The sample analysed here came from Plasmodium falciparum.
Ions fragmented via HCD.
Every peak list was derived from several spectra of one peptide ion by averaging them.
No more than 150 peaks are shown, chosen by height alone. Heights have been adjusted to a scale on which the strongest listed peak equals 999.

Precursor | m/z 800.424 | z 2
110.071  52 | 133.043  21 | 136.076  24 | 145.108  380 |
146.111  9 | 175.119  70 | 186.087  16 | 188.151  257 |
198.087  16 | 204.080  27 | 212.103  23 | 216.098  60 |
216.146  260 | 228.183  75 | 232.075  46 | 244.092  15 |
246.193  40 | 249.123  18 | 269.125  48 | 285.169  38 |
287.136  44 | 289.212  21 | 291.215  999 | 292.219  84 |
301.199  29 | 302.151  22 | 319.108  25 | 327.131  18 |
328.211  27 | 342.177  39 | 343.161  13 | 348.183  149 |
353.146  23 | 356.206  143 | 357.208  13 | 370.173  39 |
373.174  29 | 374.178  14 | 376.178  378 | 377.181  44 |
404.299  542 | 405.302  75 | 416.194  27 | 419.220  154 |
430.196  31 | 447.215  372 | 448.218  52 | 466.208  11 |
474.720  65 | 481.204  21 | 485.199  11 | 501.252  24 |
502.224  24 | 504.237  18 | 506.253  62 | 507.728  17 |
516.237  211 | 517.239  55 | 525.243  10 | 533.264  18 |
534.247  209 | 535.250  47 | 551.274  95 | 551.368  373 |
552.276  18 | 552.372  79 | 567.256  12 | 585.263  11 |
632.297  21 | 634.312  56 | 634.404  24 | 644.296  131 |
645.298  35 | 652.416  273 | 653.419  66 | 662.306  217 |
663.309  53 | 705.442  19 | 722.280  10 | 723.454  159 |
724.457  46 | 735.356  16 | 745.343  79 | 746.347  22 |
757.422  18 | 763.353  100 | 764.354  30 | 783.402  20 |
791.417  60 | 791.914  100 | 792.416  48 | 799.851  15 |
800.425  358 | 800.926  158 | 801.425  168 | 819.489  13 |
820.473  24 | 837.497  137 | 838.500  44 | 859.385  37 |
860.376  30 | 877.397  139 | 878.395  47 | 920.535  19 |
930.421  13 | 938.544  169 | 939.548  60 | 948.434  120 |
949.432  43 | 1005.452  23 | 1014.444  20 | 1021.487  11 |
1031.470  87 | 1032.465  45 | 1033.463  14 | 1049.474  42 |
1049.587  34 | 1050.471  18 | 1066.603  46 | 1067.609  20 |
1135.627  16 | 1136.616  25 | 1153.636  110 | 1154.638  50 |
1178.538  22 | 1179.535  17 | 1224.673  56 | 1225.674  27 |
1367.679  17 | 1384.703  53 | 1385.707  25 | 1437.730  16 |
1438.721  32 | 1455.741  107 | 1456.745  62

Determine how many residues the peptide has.
It contains 12 residues.

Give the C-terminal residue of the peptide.
K, that is, lysine.

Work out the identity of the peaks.
133.043 → immonium C(cam)
145.108 → tag ion
146.111 → tag ion iso1
186.087 → internal NA
188.151 → a1
198.087 → internal SQ-H2O
204.080 → internal C(cam)A-CO
216.098 → internal SQ
216.146 → b1
232.075 → internal C(cam)A
249.123 → internal TF
269.125 → internal ASQ-H2O
287.136 → internal ASQ
291.215 → y1
292.219 → y1 iso1
319.108 → internal C(cam)AS
348.183 → a2
376.178 → b2
377.181 → b2 iso1
404.299 → y2
405.302 → y2 iso1
419.220 → a3
447.215 → b3
448.218 → b3 iso1
506.253 → a4
516.237 → b4-H2O
517.239 → b4-H2O iso1
534.247 → b4
535.250 → b4 iso1
551.368 → y3
552.372 → y3 iso1
634.312 → a5
634.404 → y4-H2O
644.296 → b5-H2O
645.298 → b5-H2O iso1
652.416 → y4
653.419 → y4 iso1
662.306 → b5
663.309 → b5 iso1
705.442 → y5-H2O
723.454 → y5
724.457 → y5 iso1
735.356 → a6
745.343 → b6-H2O
746.347 → b6-H2O iso1
763.353 → b6
764.354 → b6 iso1
791.417 → parent-H2O++
791.914 → parent-NH3++
792.416 → parent-NH3++ iso1
800.425 → parent++
800.926 → parent++ iso1
801.425 → parent++ iso2
819.489 → y6-H2O
820.473 → y6-NH3
837.497 → y6
838.500 → y6 iso1
859.385 → b7-H2O
860.376 → b7-NH3
877.397 → b7
878.395 → b7 iso1
920.535 → y7-H2O
930.421 → b8-H2O
938.544 → y7
939.548 → y7 iso1
948.434 → b8
949.432 → b8 iso1
1021.487 → a9
1031.470 → b9-H2O
1032.465 → b9-H2O iso1
1033.463 → b9-H2O iso2
1049.474 → b9
1050.471 → b9 iso1
1066.603 → y8
1067.609 → y8 iso1
1135.627 → y9-H2O
1136.616 → y9-NH3
1153.636 → y9
1154.638 → y9 iso1
1178.538 → b10-H2O
1179.535 → b10-H2O iso1
1224.673 → y10
1225.674 → y10 iso1
1367.679 → y11-NH3
1384.703 → y11
1385.707 → y11 iso1

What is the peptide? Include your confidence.
#1 (itraq4)-AC(cam)ASQTNATFLK(itraq4) (99%)